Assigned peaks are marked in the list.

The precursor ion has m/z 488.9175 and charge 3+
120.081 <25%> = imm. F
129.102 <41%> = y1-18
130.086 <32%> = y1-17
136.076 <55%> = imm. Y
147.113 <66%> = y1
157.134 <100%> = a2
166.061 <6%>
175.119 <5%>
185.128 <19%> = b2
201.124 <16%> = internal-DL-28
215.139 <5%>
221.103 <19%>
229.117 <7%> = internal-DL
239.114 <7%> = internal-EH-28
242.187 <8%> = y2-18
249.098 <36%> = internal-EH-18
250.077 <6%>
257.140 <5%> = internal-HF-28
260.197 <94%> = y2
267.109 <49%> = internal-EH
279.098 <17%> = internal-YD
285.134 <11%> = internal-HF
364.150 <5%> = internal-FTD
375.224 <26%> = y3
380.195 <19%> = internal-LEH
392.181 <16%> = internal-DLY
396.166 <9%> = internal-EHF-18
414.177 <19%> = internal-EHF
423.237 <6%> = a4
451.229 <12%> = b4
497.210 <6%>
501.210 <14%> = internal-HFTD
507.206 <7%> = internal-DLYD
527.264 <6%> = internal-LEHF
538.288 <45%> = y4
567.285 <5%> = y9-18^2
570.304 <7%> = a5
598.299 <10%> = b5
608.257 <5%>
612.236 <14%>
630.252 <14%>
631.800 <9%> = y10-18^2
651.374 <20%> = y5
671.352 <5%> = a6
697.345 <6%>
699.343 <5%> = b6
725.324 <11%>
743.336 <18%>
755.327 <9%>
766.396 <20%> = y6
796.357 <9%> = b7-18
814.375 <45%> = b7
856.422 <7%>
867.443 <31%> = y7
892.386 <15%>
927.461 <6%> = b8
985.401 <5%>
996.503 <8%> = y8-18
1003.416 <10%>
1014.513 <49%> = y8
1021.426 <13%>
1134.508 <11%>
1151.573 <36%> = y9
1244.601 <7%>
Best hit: ALEHFTDLYDIK, probability 99%
Formula: C68H101N15O21 | Precursor mass error: +0.7 ppm | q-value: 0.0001 | Taxon: Homo sapiens | Residues the ladder does not order: A1-L2

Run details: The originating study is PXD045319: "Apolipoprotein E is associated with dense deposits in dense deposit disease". Sample origin: Homo sapiens. Sample conditions: material: laser-microdissected glomeruli (FFPE kidney biopsy). The peptides come from proteins digested with trypsin.